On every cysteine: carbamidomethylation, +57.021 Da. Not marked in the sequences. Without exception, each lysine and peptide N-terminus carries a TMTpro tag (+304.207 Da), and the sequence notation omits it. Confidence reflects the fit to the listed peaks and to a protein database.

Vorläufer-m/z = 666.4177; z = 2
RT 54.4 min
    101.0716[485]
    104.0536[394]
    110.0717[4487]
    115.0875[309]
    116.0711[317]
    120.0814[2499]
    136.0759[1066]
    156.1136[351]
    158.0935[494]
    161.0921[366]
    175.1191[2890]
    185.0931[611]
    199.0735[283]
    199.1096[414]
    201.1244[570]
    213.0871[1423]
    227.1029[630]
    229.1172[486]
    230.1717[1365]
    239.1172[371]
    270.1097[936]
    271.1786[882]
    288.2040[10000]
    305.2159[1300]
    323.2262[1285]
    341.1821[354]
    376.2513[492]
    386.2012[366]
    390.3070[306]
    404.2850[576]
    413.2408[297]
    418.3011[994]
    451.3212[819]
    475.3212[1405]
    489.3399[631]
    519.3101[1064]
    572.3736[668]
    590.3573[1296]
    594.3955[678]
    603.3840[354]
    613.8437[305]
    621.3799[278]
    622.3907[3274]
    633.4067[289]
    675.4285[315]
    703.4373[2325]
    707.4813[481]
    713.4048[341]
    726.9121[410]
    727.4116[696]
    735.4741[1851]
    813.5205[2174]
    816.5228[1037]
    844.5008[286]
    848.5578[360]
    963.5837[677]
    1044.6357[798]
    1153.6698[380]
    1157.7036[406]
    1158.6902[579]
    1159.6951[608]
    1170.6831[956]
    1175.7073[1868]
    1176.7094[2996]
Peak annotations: y1-NH3 = 158.09 | y1 = 175.12 | y2-NH3 = 271.18 | y2 = 288.20 | cleaved tag = 305.22 | y3-NH3 = 386.20 | b1 = 404.29 | int. DALL = 413.24 | b2 = 519.31 | b3 = 590.36 | b4 = 703.44 | y7 = 813.52 | b5 = 816.52 | b7 = 1044.64 | b8 = 1157.70
Rank 1: VDALLIDLR (99%)
Precursor mass error: +4.8 ppm
Backbone bonds with an ion: 7 of 8
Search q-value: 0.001
Protein match: Mediator of RNA polymerase II transcription subunit 6 (Med6, Q921D4)
Neutral mass: 1330.821 Da

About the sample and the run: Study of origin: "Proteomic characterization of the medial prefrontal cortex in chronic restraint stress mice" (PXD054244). The analysed material came from Mus musculus. The protease here was trypsin. The data come from Orbitrap Fusion Lumos.